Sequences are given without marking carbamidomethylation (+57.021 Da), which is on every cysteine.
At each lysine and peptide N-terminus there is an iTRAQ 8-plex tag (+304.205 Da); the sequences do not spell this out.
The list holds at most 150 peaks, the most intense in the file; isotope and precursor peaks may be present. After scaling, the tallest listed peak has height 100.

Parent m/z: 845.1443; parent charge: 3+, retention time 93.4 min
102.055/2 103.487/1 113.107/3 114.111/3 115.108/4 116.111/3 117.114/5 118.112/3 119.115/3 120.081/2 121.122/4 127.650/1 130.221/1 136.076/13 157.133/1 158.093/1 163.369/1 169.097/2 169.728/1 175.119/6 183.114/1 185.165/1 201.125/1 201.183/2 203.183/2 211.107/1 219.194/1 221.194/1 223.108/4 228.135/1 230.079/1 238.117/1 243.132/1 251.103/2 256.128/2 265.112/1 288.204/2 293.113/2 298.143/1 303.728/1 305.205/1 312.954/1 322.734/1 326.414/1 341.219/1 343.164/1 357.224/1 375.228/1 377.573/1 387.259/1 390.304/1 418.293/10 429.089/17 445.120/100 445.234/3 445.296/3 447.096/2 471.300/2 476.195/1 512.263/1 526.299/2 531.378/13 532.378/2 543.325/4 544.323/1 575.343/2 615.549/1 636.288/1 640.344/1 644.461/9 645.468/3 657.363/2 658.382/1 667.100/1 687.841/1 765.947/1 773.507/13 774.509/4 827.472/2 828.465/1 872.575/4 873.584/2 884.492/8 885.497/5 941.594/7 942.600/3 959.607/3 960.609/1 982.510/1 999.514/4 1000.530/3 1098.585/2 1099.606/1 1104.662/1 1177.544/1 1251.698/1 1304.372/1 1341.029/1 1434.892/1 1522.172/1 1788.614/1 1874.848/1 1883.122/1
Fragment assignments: 175.12 y1 | 288.20 y2 | 375.23 y3 | 543.33 y5 | 657.36 y6 | 827.47 y8 | 884.49 y9 | 999.51 y10 | 1098.59 y11 | 418.29 b1 | 531.38 b2 | 644.46 b3 | 773.51 b4 | 872.58 b5 | 959.61 b6 | 1251.70 b8 | 158.09 y1-NH3 | 357.22 y3-H2O | 526.30 y5-NH3 | 640.34 y6-NH3 | 982.51 y10-NH3 | 941.59 b6-H2O | 1104.66 b7-H2O | 390.30 a1 | 228.14 int GGI | 230.08 int DGG | 238.12 int PAS-H2O | 256.13 int PAS | 343.16 int DGGI | 102.06 Imm-E | 136.08 Imm-Y | 113.11 reporter | 114.11 reporter | 115.11 reporter | 116.11 reporter | 117.11 reporter | 118.11 reporter | 119.12 reporter | 121.12 reporter | 532.38 b2 isotope | 544.32 y5 isotope | 645.47 b3 isotope | 774.51 b4 isotope | 828.47 y8 isotope | 873.58 b5 isotope | 885.50 y9 isotope | 942.60 b6-H2O isotope | 960.61 b6 isotope | 1000.53 y10 isotope | 1099.61 y11 isotope
Sequence: LLLEVSYEAIVDGGINPASLR - 99%
Modifications: only the fixed ones; Chemical formula: C107[13C]7H189N28[15N]O35; Calculated monoisotopic mass: 2532.4106 Da; Intensity explained: 49%; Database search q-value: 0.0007

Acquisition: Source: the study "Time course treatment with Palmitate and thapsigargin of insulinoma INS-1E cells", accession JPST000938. The sample was prepared from Rattus rattus. Conditions of this sample: material: INS-1E insulinoma cells; strain: INS-1E. The digesting enzyme was trypsin. The spectra come from LTQ Orbitrap Velos, and fragmentation was by HCD.